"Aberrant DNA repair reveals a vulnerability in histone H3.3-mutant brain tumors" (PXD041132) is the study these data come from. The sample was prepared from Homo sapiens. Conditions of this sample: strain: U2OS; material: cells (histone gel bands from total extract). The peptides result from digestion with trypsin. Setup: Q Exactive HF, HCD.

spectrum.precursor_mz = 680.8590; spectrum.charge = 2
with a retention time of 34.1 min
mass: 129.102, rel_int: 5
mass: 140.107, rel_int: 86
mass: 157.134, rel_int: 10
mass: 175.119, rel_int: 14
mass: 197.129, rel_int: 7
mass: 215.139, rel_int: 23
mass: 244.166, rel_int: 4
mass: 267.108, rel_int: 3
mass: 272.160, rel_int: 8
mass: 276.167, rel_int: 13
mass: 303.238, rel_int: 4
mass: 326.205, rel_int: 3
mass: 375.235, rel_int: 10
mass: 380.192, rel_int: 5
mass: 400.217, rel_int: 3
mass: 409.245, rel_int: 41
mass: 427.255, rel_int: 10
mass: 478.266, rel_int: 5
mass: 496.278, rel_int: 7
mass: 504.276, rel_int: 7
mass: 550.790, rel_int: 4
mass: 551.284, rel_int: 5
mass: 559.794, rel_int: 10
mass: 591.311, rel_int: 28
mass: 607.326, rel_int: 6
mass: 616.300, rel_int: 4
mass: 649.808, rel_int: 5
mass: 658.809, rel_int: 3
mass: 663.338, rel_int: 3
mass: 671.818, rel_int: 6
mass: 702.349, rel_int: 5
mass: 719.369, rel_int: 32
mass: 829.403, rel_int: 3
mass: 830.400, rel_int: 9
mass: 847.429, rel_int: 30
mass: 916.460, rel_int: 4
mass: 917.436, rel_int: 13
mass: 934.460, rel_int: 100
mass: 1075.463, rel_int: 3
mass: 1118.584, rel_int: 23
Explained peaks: 175.119 (y1 +R), 276.167 (y2 +T), 375.235 (y3 +V), 504.276 (y4 +E), 591.311 (y5 +S), 719.369 (y6 +Q), 847.429 (y7 +Q), 934.460 (y8 +S), 1118.584 (y9 +K[Propionyl]), 559.794 (y9^2), 427.255 (b3 +EIK[Propionyl]), 702.349 (y6-NH3), 830.400 (y7-NH3), 917.436 (y8-NH3), 550.790 (y9-H2O^2), 551.284 (y9-NH3^2), 607.326 (y10-H2O^2), 409.245 (b3-H2O), 496.278 (b4-H2O), 215.139 (a2), 244.166 (int. K[Propionyl]S-CO), 272.160 (int. K[Propionyl]S), 400.217 (int. K[Propionyl]SQ)
Peptide: EIK[Propionyl]SQQSEVTR (0.90)
Monoisotopic mass: 1359.6994 Da
Mass error: +3.0 ppm
Explained intensity: 72%
Backbone bonds with an ion: 9 of 10
Source protein: SH3 domain-binding glutamic acid-rich-like protein 3 (SH3BGRL3, Q9H299)